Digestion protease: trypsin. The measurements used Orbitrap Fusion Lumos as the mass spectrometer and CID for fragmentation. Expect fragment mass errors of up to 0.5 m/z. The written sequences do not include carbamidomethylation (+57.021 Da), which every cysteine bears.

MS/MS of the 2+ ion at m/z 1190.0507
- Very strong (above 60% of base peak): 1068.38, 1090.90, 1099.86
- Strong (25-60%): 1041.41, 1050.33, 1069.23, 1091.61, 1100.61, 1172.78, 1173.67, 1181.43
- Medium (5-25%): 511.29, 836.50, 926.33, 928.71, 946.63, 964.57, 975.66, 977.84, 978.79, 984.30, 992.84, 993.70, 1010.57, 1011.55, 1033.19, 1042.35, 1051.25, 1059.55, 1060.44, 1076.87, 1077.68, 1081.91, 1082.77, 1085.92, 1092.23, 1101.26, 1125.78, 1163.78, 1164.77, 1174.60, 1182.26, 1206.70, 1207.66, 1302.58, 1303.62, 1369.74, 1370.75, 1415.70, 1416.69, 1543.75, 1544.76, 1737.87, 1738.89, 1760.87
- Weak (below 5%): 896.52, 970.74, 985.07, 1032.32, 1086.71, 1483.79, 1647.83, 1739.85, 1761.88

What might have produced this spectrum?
{"EDGNILGHKLEYNYNSHNVY": "firm"}

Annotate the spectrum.
b5-H2O+ = 511.29; b8+ = 836.50; y7+ = 896.52; y15++ = 926.33; b9-H2O+ = 946.63; b9+ = 964.57; y8+ = 1010.57; y8+ M+1 = 1011.55; b18++ = 1050.33; b10-H2O+ = 1059.55; y18++ = 1068.38; b10+ = 1077.68; b19++ = 1099.86; y19++ = 1125.78; p-H2O++ = 1181.43; b11+ = 1206.70; b11+ M+1 = 1207.66; y10+ = 1302.58; y10+ M+1 = 1303.62; b12+ = 1369.74; b12+ M+1 = 1370.75; y11+ = 1415.70; y11+ M+1 = 1416.69; b13+ = 1483.79; y12+ = 1543.75; y12+ M+1 = 1544.76; y14+ = 1737.87; y14+ M+1 = 1738.89; b15+ = 1760.87; b15+ M+1 = 1761.88

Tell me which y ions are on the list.
y7, y8, y10, y11, y12, y14, y15, y18 and y19.

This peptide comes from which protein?
Green fluorescent protein (GFP, P42212, Aequorea victoria), residues 132 to 151.

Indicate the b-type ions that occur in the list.
b8, b9, b10, b11, b12, b13, b15, b18 and b19.

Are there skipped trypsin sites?
After K9; 1 in total.